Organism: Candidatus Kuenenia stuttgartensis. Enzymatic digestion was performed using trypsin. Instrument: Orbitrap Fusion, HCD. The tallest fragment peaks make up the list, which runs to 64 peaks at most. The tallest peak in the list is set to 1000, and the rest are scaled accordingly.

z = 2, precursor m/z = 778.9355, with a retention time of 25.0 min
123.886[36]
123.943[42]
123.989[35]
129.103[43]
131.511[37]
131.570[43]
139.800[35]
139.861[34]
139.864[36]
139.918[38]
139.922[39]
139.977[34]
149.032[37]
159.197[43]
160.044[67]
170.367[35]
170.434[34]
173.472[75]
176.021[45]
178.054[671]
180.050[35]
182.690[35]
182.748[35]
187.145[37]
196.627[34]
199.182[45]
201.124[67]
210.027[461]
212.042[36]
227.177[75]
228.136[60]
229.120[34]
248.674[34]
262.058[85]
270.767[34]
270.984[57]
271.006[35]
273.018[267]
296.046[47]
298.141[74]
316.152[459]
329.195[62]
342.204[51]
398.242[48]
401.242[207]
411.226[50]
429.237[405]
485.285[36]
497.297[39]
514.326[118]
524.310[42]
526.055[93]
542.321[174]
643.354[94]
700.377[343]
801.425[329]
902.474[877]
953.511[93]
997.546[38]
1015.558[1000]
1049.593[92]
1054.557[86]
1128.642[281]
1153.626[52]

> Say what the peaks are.
329.195 [y3 +GPR]; 485.285 [y5 +GV]; 643.354 [y7 +GT]; 700.377 [y8 +G]; 801.425 [y9 +T]; 902.474 [y10 +T]; 1015.558 [y11 +I]; 1128.642 [y12 +I]; 201.124 [b2 +LS]; 316.152 [b3 +D]; 429.237 [b4 +L]; 542.321 [b5 +I]; 997.546 [y11-H2O]; 298.141 [b3-H2O]; 411.226 [b4-H2O]; 524.310 [b5-H2O]; 401.242 [a4]; 514.326 [a5]; 199.182 [internal LI-CO]; 227.177 [internal LI]; 229.120 [internal DL]; 342.204 [internal DLI]

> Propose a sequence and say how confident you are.
LSDLIITTGGTGVGPR
Estimated confidence: 0.99
Other possibilities: none

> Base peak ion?
The identity of the m/z 1015.558 peak is y11: the last 11 residues (ITTGGTGVGPR), charge 1+.

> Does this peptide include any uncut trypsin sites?
None present.

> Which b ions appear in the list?
b2, b3, b4 and b5.

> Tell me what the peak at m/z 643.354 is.
The ion at m/z 643.354 is y7, corresponding to the last 7 residues (GTGVGPR), charge 1+.